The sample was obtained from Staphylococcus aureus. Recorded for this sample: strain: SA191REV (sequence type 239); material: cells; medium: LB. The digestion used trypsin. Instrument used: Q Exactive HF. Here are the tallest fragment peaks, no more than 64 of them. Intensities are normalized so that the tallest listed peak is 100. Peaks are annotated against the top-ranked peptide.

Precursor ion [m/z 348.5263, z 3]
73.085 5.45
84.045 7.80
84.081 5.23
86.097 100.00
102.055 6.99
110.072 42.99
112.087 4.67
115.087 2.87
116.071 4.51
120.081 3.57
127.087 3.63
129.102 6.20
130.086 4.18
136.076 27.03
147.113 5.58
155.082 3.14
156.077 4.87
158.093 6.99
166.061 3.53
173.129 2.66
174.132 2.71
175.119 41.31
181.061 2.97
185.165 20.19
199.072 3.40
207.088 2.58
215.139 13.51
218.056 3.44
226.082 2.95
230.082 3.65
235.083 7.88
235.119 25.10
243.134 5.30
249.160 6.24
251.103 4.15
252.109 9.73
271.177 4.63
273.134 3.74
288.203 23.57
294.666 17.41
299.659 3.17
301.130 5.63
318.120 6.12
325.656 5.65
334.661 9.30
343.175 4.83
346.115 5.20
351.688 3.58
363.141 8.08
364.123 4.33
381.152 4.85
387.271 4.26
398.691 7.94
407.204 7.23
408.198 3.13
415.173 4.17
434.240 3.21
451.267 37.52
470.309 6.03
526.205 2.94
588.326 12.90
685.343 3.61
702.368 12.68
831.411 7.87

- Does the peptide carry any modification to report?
  No, none to report.

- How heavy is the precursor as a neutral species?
  Using (m/z − 1.00728) × 3, the mass is 1042.557 Da.

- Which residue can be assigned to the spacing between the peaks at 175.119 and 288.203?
  The observed gap, 113.084, agrees with the residue mass of leucine or isoleucine (L/I), 113.084.

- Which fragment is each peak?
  {"175.119": "y1 +R", "288.203": "y2 +I", "451.267": "y3 +Y", "588.326": "y4 +H", "294.666": "y4^2", "702.368": "y5 +N", "351.688": "y5^2", "831.411": "y6 +E", "158.093": "y1-NH3", "271.177": "y2-NH3", "434.240": "y3-NH3", "685.343": "y5-NH3", "343.175": "y5-NH3^2", "407.204": "y6-H2O^2", "185.165": "a2", "215.139": "IE-CO internal", "243.134": "IE internal", "252.109": "NH internal", "273.134": "HY-CO internal", "301.130": "HY internal", "363.141": "ENH-H2O internal", "381.152": "ENH internal", "415.173": "NHY internal", "84.045": "imm E-H2O", "86.097": "imm L/I", "102.055": "imm E", "110.072": "imm H", "112.087": "imm R-NH3", "136.076": "imm Y"}

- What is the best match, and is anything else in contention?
  VIENHYIR
Confidence in the match: very strong, 99%

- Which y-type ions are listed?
  y1, y2, y3, y4, y5 and y6.

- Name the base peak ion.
  Identity of m/z 86.097: imm L/I - the immonium ion of leucine or isoleucine.

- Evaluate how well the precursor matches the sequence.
  The calculated m/z comes out at 348.5259, for an error of +1.0 ppm.

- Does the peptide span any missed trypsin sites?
  Zero missed sites.